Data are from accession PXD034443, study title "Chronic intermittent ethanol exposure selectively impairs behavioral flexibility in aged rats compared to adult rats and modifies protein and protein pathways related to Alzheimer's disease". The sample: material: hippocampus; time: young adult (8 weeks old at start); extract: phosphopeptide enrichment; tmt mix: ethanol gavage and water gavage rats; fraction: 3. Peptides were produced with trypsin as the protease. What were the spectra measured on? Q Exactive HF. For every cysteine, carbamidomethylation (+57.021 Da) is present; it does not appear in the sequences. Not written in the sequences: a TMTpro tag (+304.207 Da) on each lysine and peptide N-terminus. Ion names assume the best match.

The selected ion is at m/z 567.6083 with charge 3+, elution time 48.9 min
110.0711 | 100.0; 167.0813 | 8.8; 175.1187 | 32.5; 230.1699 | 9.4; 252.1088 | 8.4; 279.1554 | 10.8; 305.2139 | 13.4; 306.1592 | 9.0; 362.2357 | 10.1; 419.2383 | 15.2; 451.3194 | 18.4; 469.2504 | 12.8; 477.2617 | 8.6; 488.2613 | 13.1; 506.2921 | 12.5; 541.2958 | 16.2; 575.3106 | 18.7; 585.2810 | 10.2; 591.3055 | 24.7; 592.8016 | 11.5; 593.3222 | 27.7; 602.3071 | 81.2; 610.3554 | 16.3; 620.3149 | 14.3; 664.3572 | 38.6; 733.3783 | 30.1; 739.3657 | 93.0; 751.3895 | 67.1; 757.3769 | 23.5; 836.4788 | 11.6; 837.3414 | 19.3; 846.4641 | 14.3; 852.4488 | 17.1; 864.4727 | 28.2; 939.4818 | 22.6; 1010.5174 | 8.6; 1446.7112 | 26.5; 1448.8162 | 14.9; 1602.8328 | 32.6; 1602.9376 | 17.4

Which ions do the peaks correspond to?
110.0711 -> Imm-H | 175.1187 -> y1 | 252.1088 -> int. HN | 305.2139 -> tag ion | 306.1592 -> y2 | 362.2357 -> b1 | 419.2383 -> y3 | 488.2613 -> y4-H3PO4 | 506.2921 -> b3 | 575.3106 -> b4-H2O | 592.8016 -> b10-H3PO4²⁺ | 593.3222 -> b4 | 602.3071 -> y5-H3PO4 | 664.3572 -> b5 | 733.3783 -> b6-H2O | 739.3657 -> y6-H3PO4 | 751.3895 -> b6 | 836.4788 -> a7 | 837.3414 -> y6 | 846.4641 -> b7-H2O | 852.4488 -> y7-H3PO4 | 864.4727 -> b7 | 939.4818 -> y8-H3PO4 | 1010.5174 -> y9-H3PO4

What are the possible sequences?
1. GGSSASLHNS[Phospho]LMR: 99%

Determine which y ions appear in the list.
y1, y2, y3 and y6.

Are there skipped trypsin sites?
None present.

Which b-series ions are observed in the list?
b1, b3, b4, b5, b6 and b7.

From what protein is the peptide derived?
Sodium/potassium/calcium exchanger 2 (Slc24a2, O54701), residues 332 to 344.